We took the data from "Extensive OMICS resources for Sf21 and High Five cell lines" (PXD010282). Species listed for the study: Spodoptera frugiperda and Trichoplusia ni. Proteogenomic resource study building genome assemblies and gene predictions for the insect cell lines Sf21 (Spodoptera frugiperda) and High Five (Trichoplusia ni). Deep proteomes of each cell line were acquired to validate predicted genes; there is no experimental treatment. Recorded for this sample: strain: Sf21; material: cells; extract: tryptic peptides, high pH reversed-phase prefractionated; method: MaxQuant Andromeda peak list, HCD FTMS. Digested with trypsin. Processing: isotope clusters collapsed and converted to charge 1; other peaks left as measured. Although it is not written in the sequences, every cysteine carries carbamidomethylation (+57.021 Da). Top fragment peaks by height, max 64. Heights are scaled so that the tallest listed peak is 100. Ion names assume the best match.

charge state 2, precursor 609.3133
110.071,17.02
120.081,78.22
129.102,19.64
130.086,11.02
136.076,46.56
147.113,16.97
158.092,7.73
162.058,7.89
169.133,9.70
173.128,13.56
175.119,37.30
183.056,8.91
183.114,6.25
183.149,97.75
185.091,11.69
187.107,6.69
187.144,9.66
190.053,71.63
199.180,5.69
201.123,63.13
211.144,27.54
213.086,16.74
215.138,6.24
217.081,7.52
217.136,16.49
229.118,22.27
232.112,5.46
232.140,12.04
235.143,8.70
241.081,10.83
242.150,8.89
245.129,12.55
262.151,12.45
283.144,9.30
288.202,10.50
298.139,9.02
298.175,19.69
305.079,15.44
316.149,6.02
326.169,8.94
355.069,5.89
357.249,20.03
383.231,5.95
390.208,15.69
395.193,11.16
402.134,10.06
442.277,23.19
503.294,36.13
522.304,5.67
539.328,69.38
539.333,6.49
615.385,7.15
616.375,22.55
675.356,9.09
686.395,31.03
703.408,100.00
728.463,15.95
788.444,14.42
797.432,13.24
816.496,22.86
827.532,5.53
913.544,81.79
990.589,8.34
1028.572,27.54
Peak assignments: 158.092 -> y1-NH3 | 162.058 -> a1 | 175.119 -> y1 | 190.053 -> b1 | 241.081 -> b2-CH4SO | 262.151 -> y2 | 298.175 -> int PIS | 305.079 -> b2 | 326.169 -> int DPI | 390.208 -> y3 | 402.134 -> b3 | 503.294 -> y4 | 616.375 -> y5 | 703.408 -> y6 | 816.496 -> y7 | 913.544 -> y8 | 1028.572 -> y9
Interpretation: (+42.01)-M(+15.99)DPISILQSR (near certain, 99%)
Modifications: acetylation on the N-terminus and oxidation on M1
Monoisotopic mass: 1216.6122 Da
Precursor mass error: -0.1 ppm
Share of listed intensity explained: 37%
Bonds covered: 9 of 9
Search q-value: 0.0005
Stretches of unproven order: none